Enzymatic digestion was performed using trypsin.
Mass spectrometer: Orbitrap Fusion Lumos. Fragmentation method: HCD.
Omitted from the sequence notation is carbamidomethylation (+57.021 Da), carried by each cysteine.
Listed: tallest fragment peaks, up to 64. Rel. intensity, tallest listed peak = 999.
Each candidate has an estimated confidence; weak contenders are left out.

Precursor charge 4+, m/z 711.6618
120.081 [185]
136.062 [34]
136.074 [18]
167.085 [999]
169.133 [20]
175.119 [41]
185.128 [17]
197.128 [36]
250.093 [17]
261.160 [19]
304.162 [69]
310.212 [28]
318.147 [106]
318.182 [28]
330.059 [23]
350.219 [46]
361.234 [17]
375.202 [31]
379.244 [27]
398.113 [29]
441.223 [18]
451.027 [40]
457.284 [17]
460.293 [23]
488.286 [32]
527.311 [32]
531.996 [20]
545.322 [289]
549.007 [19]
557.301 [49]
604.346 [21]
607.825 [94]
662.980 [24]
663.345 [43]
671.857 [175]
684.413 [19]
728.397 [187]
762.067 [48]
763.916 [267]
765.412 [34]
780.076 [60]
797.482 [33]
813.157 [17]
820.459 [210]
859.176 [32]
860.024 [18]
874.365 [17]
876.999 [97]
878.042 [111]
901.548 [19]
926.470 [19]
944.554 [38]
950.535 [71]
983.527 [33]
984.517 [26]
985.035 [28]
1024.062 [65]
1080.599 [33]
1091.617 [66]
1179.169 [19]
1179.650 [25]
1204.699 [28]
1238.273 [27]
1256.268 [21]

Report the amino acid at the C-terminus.
Arginine, R.

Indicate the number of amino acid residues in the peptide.
The peptide has 26 residues.

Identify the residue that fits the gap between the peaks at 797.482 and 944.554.
The distance between the peaks is 147.072, which fits the residue mass of phenylalanine (F), 147.068.

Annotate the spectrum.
{"120.08": "imm. F", "169.13": "internal PV-CO", "175.12": "y1", "185.13": "internal LA", "197.13": "internal PV", "261.16": "internal LF", "304.16": "y2", "310.21": "internal PVL", "318.18": "b3", "375.20": "internal GFVA", "460.29": "a5", "488.29": "b5", "557.30": "y10++", "604.35": "internal PVLFF", "607.83": "y11++", "663.35": "y12-NH3++", "671.86": "y12++", "684.41": "b7", "728.40": "y13++", "763.92": "y14++", "797.48": "b8", "820.46": "y15++", "877.00": "y16++", "926.47": "y8-NH3", "944.55": "b9", "950.54": "y17++", "1024.06": "y18++", "1080.60": "y19++", "1091.62": "b10", "1204.70": "b11"}

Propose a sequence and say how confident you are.
1. LGFVAPVLFFILALQTGLSGLRPEER (confidence 99%)

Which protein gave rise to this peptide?
E3 ubiquitin-protein ligase RNF139 (RNF139, Q8WU17), residues 323 to 348.